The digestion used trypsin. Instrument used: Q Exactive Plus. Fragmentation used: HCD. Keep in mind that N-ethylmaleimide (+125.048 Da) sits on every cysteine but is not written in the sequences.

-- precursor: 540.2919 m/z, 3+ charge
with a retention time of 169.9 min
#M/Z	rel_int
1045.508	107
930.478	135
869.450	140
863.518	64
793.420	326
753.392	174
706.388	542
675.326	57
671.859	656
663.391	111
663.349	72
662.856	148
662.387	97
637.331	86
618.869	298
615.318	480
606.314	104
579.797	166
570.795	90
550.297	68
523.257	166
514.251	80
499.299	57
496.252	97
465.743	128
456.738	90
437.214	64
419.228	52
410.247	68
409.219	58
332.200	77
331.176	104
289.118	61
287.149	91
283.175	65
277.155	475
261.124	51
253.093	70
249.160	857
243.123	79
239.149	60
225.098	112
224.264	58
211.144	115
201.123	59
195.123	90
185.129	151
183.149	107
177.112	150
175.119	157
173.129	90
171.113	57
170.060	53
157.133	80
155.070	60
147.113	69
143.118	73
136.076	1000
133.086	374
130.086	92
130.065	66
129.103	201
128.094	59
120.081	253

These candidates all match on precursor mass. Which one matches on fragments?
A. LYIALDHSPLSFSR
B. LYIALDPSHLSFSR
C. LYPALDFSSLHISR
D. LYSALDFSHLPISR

A fits best. Matching b and y ions: 14 for A, 12 for B, 4 for C and 4 for D.

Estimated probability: 99%
Matched peaks: 175.12 = y1+ +R; 409.22 = y3+ +FS; 496.25 = y4+ +S; 706.39 = y6+ +PL; 793.42 = y7+ +S; 930.48 = y8+ +H; 465.74 = y8++; 1045.51 = y9+ +D; 523.26 = y9++; 579.80 = y10++ +L; 615.32 = y11++ +A; 671.86 = y12++ +I; 753.39 = y13++ +Y; 277.16 = b2+ +LY; 456.74 = y8-H2O++; 514.25 = y9-H2O++; 570.80 = y10-H2O++; 606.31 = y11-H2O++; 662.86 = y12-H2O++; 663.35 = y12-NH3++; 249.16 = a2+; 157.13 = internal-IA-CO; 173.13 = internal-LS-CO; 183.15 = internal-PL-CO; 185.13 = internal-IA; 201.12 = internal-LS; 211.14 = internal-PL; 225.10 = internal-HS; 253.09 = internal-DH; 437.21 = internal-ALDH; 120.08 = imm(F); 136.08 = imm(Y)